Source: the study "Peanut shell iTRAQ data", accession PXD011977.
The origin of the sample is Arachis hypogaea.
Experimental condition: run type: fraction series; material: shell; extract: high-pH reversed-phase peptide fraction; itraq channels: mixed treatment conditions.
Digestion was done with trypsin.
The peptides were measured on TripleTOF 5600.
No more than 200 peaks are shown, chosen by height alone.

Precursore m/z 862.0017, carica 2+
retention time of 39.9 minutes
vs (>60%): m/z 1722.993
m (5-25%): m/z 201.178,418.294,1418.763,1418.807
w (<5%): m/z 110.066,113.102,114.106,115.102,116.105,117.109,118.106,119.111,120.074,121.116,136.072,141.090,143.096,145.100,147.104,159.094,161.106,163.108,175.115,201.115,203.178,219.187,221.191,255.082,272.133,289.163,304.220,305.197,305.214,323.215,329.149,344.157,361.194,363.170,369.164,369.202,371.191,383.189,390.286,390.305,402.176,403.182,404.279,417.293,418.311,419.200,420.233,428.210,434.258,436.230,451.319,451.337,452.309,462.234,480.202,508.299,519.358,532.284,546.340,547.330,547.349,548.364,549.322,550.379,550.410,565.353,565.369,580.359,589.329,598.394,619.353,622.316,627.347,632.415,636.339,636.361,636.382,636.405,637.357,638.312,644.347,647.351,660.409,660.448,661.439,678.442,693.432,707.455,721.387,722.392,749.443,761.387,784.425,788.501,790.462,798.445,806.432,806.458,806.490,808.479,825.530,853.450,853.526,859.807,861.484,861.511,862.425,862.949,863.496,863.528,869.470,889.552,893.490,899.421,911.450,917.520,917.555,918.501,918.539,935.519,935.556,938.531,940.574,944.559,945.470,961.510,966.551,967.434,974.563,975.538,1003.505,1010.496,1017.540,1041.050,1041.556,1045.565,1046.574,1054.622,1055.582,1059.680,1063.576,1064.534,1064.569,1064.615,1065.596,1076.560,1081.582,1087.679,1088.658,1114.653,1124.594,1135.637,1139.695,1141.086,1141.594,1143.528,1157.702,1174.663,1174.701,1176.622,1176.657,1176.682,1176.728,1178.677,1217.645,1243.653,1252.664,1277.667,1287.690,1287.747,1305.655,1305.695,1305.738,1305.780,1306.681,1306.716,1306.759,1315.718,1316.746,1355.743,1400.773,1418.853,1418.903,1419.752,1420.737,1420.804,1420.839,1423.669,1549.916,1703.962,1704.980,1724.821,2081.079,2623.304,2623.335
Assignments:
* 289.16 = y2 +NR
* 436.23 = y3 +F
* 549.32 = y4 +L
* 636.36 = y5 +S
* 749.44 = y6 +I
* 806.46 = y7 +G
* 935.52 = y8 +E
* 1063.58 = y9 +Q
* 532.28 = y9 2+
* 1176.66 = y10 +L
* 1305.70 = y11 +E
* 418.29 = b1 +(itraq8)-L
* 547.35 = b2 +E
* 788.50 = b4 +LQ
* 917.52 = b5 +E
* 974.56 = b6 +G
* 1174.66 = b8 +IS
* 1287.75 = b9 +L
* 272.13 = y2-NH3
* 419.20 = y3-NH3
* 1045.57 = y9-H2O
* 1287.69 = y11-H2O
* 644.35 = y11-H2O 2+
* 390.31 = a1
* 519.36 = a2
* 1722.99 = precursor
* 305.21 = tag ion
* 113.10 = tag reporter
* 114.11 = tag reporter
* 115.10 = tag reporter
* 116.11 = tag reporter
* 117.11 = tag reporter
* 118.11 = tag reporter
* 119.11 = tag reporter
* 121.12 = tag reporter
Leading candidate: (itraq8)-LELQEGISLFNR
Estimated confidence: high
Monoisotopic mass: 1721.9619 Da
Explained intensity: 48%
Bonds covered: 10 of 11
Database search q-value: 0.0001
Order taken from the database: N11-R12